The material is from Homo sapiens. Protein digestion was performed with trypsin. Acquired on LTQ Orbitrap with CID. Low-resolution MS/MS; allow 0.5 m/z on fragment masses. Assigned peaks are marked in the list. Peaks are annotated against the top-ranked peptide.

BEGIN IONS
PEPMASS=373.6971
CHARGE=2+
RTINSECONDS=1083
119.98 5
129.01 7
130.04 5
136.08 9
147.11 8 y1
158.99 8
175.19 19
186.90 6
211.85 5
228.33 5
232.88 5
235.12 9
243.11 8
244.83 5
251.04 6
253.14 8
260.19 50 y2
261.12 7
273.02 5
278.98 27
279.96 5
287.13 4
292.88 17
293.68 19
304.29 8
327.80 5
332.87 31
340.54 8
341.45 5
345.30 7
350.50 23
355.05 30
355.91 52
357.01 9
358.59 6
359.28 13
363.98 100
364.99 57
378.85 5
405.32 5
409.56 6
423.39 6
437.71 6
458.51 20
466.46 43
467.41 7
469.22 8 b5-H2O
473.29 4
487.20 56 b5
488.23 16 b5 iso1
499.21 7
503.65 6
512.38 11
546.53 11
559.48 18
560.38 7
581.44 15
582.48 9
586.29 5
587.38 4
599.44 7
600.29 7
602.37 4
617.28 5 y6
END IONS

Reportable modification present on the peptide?
Modifications to report: none.

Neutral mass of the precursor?
With 1.00728 as the proton mass, (m/z − 1.00728) × 2 = 745.380 Da.

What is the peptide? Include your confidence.
* EGGWGLK, fairly high, 95%